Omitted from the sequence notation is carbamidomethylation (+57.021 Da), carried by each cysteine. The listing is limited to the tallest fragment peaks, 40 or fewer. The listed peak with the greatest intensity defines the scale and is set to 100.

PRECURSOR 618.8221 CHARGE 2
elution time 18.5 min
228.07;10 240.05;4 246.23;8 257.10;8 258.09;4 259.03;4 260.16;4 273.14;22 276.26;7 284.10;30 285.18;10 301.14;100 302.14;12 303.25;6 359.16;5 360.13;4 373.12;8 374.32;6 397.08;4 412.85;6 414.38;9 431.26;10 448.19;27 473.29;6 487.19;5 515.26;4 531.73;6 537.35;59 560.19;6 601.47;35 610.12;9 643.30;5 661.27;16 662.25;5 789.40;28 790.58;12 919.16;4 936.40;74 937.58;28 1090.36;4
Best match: YHFKTEQGVK - firm
Formula: C57H85N15O16
Explained intensity: 75%
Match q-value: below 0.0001
Protein match: Vegetative catalase (katA, P26901)
Position in protein: 213-222
Species: Bacillus subtilis
Order not shown by the fragments: Q7-G8
Fragment ions: 228.07 is y2-H2O; 246.23 is y2; 273.14 is a2; 284.10 is b2-NH3; 301.14 is b2; 414.38 is y4-NH3; 431.26 is y4; 448.19 is b3; 537.35 is y9 2+; 560.19 is y5; 610.12 is prec-H2O 2+; 643.30 is y6-H2O; 661.27 is y6; 662.25 is y6 iso1; 789.40 is y7; 790.58 is y7 iso1; 936.40 is y8; 937.58 is y8 iso1; 1090.36 is b9

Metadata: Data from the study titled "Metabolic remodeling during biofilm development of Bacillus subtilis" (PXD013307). The specimen is from Bacillus subtilis subsp. subtilis NCIB 3610 = ATCC 6051 = DSM 10. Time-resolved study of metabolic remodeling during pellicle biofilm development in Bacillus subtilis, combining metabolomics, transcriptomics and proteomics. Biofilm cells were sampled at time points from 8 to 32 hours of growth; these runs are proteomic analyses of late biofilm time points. Conditions of this sample: strain: NCIB 3610; material: pellicle biofilm cells; time: 32 h. The digest was prepared with trypsin. The spectra were recorded with HCD fragmentation. The fragment scans are low resolution (about ±0.5 m/z).